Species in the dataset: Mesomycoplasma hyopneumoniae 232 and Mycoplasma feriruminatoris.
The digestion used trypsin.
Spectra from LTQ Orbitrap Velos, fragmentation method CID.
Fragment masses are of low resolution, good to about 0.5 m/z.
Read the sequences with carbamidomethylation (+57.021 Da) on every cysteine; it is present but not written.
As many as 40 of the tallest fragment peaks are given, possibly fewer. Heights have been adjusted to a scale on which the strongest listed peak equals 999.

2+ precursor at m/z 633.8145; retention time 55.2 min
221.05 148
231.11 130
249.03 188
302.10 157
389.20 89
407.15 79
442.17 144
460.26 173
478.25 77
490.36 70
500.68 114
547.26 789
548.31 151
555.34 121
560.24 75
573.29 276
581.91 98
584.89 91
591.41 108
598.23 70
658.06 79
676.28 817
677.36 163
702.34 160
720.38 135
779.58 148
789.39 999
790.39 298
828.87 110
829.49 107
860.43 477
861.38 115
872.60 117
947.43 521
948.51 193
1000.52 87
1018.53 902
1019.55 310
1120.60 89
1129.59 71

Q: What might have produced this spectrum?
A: FTASALEGDEVK (prob. 0.99)

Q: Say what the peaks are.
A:
y_4 490.36
y_5 547.26
y_6 676.28
y_7 789.39
y_8 860.43
y_9 947.43
y_10 1018.53
y_11^2+ 560.24
b_2 249.03
b_4 407.15
b_5 478.25
b_6 591.41
b_7 720.38
b_11 1120.60
y_10-H2O 1000.52
b_2-H2O 231.11
b_3-H2O 302.10
b_4-H2O 389.20
b_5-H2O 460.26
b_6-H2O 573.29
b_7-H2O 702.34
a_2 221.05
y_5 iso1 548.31
y_6 iso1 677.36
y_7 iso1 790.39
y_8 iso1 861.38
y_9 iso1 948.51
y_10 iso1 1019.55

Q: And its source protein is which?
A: Ribonuclease R (rnr, Q602B2, Mesomycoplasma hyopneumoniae), residues 98 to 109.

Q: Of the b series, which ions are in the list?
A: b2, b4, b5, b6, b7 and b11.

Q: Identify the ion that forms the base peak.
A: The signal at m/z 789.39 is annotated y_7: the last 7 residues (LEGDEVK), charge 1+.

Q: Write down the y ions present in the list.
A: y4, y5, y6, y7, y8, y9, y10 and y11.